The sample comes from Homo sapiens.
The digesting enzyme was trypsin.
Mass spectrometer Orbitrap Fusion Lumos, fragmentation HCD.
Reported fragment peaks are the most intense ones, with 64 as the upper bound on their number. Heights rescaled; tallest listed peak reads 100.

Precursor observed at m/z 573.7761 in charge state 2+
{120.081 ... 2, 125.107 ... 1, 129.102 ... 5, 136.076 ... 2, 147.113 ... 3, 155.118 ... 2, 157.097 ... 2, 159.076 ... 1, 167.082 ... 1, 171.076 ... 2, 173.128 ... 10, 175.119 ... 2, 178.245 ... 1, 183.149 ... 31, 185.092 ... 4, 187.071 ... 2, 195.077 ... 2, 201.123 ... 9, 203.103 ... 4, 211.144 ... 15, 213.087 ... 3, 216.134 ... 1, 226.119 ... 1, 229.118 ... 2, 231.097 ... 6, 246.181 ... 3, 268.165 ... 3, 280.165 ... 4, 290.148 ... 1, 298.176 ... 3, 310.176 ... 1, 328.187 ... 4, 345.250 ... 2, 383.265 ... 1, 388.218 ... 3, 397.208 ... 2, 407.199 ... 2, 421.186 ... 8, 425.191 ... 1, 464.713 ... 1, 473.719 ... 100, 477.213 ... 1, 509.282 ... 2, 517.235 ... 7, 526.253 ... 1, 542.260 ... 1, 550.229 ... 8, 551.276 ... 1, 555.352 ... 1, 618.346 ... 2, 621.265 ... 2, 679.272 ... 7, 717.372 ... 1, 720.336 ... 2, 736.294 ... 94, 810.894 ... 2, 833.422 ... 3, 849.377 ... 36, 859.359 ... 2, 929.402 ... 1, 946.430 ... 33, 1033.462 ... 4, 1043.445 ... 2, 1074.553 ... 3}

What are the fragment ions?
y2 +RD	290.148
y3 +M	421.186
y4 +E	550.229
y5 +E	679.272
y6 +G	736.294
y7 +L	849.377
y7²⁺	425.191
y8 +P	946.430
y8²⁺	473.719
y9 +S	1033.462
y9²⁺	517.235
b2 +LS	201.123
b3 +P	298.176
y8-NH3	929.402
y8-H2O²⁺	464.713
b3-H2O	280.165
a2	173.128
int SP-CO	157.097
int GE-CO	159.076
int SP-H2O	167.082
int PL-CO	183.149
int SP	185.092
int GE	187.071
int PL	211.144
int PLG	268.165
int PLGE	397.208
int PLGEE	526.253

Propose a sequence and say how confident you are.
{"LSPLGEEMRD": "99%"}

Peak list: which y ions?
y2, y3, y4, y5, y6, y7, y8 and y9.

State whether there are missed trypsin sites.
Total missed: 1 (after R9).

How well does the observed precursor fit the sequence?
The deviation from the calculated m/z of 573.7766 is -0.9 ppm.

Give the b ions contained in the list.
b2 and b3.